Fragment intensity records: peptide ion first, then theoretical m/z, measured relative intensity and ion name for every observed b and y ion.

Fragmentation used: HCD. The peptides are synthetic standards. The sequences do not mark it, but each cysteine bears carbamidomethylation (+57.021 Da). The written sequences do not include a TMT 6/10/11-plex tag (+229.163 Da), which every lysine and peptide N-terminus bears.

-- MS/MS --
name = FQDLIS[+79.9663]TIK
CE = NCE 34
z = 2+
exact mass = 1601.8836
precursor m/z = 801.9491
[376.276]=630 y1
[377.239]=300 b1
[489.360]=130 y2
[505.297]=220 b2
[590.407]=220 y3
[620.324]=1000 b3
[733.408]=360 b4
[757.406]=40 y4
[846.492]=240 b5

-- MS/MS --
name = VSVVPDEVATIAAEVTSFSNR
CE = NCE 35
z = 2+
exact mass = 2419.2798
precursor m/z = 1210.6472
[175.119]=50 y1
[289.162]=10 y2
[329.239]=270 b1
[376.194]=30 y3
[416.271]=350 b2
[515.339]=800 b3
[523.262]=20 y4
[610.294]=40 y5
[614.407]=1000 b4
[711.342]=50 y6
[711.460]=10 b5
[810.410]=90 y7
[826.487]=170 b6
[939.453]=50 y8
[955.530]=100 b7
[1010.490]=60 y9
[1054.598]=80 b8
[1081.527]=140 y10
[1125.635]=70 b9
[1194.611]=60 y11
[1226.683]=40 b10
[1295.659]=100 y12
[1339.767]=40 b11
[1366.696]=140 y13
[1410.804]=40 b12
[1465.765]=90 y14
[1481.841]=30 b13
[1594.807]=220 y15
[1610.884]=30 b14
[1709.834]=50 y16
[1806.887]=760 y17
[1905.955]=140 y18

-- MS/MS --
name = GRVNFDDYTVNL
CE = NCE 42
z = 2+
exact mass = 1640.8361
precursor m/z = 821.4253
[132.102]=20 y1
[246.145]=40 y2
[287.192]=10 b1
[443.293]=40 b2
[459.753]=290 b6++
[517.267]=1000 b7++
[542.361]=20 b3
[598.799]=130 b8++
[649.322]=80 b9++
[656.404]=20 b4
[755.878]=10 b11++
[803.473]=10 b5
[918.500]=80 b6
[1033.526]=190 b7
[1196.590]=20 b8
[1297.637]=20 b9

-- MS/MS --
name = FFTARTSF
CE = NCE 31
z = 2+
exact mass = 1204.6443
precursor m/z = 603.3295
[166.086]=350 y1
[253.118]=400 y2
[354.166]=80 y3
[377.239]=400 b1
[426.750]=780 b5++
[477.274]=150 b6++
[510.267]=60 y4
[520.790]=430 b7++
[524.307]=430 b2
[625.355]=520 b3
[682.352]=370 y6
[696.392]=470 b4
[829.420]=1000 y7